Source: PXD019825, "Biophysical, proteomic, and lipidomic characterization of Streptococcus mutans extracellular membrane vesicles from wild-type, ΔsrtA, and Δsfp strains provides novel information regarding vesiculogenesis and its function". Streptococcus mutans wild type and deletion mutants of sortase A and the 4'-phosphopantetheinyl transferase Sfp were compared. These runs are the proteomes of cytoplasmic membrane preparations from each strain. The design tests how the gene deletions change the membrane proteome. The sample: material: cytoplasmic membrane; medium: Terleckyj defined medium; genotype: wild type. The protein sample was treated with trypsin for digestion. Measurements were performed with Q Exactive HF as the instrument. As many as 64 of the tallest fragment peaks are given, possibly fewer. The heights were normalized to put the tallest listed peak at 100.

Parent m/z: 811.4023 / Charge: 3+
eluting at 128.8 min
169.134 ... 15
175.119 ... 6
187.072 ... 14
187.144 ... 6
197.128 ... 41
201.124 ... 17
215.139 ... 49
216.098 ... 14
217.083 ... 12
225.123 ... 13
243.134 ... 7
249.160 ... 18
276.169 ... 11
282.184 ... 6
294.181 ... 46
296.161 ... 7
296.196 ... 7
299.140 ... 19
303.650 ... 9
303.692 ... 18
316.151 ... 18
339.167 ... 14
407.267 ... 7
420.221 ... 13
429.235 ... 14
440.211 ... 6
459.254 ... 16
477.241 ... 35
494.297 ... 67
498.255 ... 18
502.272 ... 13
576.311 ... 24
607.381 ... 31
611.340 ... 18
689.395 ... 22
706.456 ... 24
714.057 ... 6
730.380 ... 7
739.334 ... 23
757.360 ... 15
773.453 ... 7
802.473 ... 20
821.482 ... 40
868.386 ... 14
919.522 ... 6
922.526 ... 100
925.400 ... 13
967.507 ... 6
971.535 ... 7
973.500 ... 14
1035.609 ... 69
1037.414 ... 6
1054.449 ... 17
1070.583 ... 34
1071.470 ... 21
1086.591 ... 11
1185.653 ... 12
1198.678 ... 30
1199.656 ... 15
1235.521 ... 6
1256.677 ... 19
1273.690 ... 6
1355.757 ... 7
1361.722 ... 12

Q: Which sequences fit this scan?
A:
#1 EINTNNAQGEYYLTDVISIFK - very strong

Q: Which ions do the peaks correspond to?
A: int GE 187.072; int IS 201.124; a2 215.139; int NT 216.098; int TD 217.083; b2-H2O 225.123; b2 243.134; y2-H2O 276.169; y2 294.181; int TDV 316.151; b3-H2O 339.167; y3 407.267; int LTDV 429.235; b4-H2O 440.211; y4 494.297; y5 607.381; y6 706.456; b7-H2O 739.334; y7 821.482; b8-NH3 868.386; y8 922.526; b9-NH3 925.400; y9 1035.609; b10-NH3 1054.449; b10 1071.470; y10 1198.678

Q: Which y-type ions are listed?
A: y2, y3, y4, y5, y6, y7, y8, y9 and y10.

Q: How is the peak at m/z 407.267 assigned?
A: The ion y3 gives the peak at m/z 407.267; it corresponds to the last 3 residues (IFK), charge 1+.

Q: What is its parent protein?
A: Bifunctional protein GlmU (glmU, Q8DSX2), residues 186 to 206.

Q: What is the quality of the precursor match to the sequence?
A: Against the calculated m/z of 811.4042, the error is -2.3 ppm.